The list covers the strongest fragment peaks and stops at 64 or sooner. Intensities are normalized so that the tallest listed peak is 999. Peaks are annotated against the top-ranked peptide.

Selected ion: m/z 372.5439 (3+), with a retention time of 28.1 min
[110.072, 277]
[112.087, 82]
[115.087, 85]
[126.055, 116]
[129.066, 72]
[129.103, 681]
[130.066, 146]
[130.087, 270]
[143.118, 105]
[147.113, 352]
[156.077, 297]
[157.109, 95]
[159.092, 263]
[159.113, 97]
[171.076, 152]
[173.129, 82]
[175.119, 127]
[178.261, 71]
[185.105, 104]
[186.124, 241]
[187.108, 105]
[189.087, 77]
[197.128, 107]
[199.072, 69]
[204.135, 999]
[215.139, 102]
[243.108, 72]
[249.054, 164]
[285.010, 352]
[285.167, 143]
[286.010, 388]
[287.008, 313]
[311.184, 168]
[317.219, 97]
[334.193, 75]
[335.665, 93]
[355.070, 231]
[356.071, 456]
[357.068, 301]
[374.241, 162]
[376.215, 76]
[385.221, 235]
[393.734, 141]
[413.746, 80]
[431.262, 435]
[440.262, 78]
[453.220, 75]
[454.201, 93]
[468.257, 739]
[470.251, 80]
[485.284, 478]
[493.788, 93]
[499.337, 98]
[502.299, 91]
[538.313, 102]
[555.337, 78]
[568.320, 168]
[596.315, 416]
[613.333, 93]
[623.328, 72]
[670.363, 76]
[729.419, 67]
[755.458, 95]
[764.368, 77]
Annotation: {"147.113": "y1 +K", "204.135": "y2 +G", "317.219": "y3 +I", "159.113": "y3²⁺", "374.241": "y4 +G", "431.262": "y5 +G", "502.299": "y6 +A", "393.734": "y8²⁺ +RQ", "493.788": "y10²⁺ +SI", "129.103": "y1-H2O", "130.087": "y1-NH3", "186.124": "y2-H2O", "187.108": "y2-NH3", "613.333": "y7-NH3", "385.221": "y8-NH3²⁺", "485.284": "y10-NH3²⁺", "199.072": "b2-H2O", "468.257": "b4-H2O", "596.315": "b5-H2O", "189.087": "a2", "129.066": "internal AG", "285.167": "internal RQ", "112.087": "R-NH3 immonium"}
Best match: ESIRQAGGIGK, firm
Molecular formula: C46H82N16O16 | Error: +0.4 ppm | Intensity explained: 50% | Backbone bonds with an ion: 8 of 10 | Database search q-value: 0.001

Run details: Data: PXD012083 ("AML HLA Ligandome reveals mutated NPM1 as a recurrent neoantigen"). The sample analysed here came from Homo sapiens. The sample: clinical group: acute myeloid leukemia; extract: HLA-bound peptides (immunoprecipitation). Enzyme field: none; sample not digested. Frag. method: HCD.